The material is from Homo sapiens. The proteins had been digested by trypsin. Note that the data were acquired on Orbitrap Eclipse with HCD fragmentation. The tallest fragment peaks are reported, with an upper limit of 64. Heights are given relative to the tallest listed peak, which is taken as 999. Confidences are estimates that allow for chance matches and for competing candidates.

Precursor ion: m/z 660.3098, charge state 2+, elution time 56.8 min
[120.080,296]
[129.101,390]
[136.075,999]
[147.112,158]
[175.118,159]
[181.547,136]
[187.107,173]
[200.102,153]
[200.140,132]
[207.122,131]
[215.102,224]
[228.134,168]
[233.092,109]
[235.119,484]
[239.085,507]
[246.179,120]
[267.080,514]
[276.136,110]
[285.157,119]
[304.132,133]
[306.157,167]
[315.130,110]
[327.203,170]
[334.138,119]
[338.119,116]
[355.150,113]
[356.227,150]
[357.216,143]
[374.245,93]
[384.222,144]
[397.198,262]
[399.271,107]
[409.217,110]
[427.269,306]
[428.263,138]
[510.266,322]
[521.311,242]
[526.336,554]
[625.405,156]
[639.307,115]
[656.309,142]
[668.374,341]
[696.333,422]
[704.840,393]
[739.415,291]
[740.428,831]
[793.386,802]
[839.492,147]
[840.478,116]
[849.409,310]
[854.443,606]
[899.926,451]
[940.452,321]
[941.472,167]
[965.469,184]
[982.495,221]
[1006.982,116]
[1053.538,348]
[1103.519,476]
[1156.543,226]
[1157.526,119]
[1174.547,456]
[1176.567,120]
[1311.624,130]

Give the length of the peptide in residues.
It has 11 residues.

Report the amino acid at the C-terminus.
That is lysine (K).

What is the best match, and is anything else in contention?
YCAQDAFFQVK, almost certain, 99%

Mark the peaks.
147.112 y1
246.179 y2
374.245 y3
521.311 y4
668.374 y5
739.415 y6
854.443 y7
982.495 y8
1053.538 y9
1156.543 y10
267.080 b2
338.119 b3
129.101 y1-H2O
356.227 y3-H2O
357.216 y3-NH3
965.469 y8-NH3
239.085 a2
315.130 int AQD
334.138 int DAF
120.080 imm(F)
136.075 imm(Y)

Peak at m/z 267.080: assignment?
m/z 267.080: b2, the first 2 residues (YC), charge 1+.

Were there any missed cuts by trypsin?
Zero.

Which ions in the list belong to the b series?
b2 and b3.